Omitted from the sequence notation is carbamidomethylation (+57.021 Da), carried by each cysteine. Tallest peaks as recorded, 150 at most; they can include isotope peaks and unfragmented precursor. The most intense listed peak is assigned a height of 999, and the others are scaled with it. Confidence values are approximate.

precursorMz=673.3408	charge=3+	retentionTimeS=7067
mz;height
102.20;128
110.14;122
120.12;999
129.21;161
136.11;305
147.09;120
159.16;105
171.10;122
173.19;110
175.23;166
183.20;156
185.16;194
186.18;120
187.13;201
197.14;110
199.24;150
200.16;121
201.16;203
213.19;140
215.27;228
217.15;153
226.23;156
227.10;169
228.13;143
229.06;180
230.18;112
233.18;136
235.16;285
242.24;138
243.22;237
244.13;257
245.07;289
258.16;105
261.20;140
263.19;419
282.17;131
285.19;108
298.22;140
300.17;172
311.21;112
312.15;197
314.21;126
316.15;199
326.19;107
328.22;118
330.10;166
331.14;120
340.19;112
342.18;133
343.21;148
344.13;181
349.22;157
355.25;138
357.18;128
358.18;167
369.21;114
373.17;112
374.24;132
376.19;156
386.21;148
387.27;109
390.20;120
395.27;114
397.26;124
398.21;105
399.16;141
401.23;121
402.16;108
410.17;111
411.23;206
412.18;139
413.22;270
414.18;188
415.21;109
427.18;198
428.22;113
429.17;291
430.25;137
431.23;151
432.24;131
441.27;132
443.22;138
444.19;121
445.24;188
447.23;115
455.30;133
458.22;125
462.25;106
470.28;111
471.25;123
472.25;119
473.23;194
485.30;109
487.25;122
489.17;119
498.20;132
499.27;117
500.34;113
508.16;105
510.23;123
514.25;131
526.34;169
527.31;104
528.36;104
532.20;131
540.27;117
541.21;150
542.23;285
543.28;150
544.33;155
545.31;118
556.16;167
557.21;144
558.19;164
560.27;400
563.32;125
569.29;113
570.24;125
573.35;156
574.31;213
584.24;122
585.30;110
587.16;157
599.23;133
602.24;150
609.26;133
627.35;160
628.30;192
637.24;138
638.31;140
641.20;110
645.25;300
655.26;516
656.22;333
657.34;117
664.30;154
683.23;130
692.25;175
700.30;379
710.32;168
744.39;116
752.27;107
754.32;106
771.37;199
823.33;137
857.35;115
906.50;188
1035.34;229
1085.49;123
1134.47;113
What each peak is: 147.09 = y1+ +K, 349.22 = y3+ +MA, 462.25 = y4+ +I, 563.32 = y5+ +T, 692.25 = y6+ +E, 906.50 = y8+ +DV, 1134.47 = y10+ +VE, 245.07 = b2+ +(+42.01)-SD, 358.18 = b3+ +L, 473.23 = b4+ +D, 587.16 = b5+ +N, 700.30 = b6+ +L, 771.37 = b7+ +A
Proposed peptide: (+42.01)-SDLDNLALVEDVETIMAK
Probability: 0.90
Modified residues: acetylation on the N-terminus
Calculated monoisotopic mass: 2016.9925 Da
Precursor error: +4.0 ppm
Explained intensity: 10%
Bonds covered: 13 of 17
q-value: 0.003
Organism: Salmonella phage
Residues whose order the peaks leave open: S1-D2, V9-E10, D11-V12, M16-A17

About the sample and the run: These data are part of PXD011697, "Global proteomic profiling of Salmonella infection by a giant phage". This one is from Salmonella phage SPN3US. Recorded for this sample: material: cells; medium: M9CA medium with glucose. Digestion: trypsin. Acquisition was done on Orbitrap Fusion Lumos. Fragment tolerance: 0.5 m/z.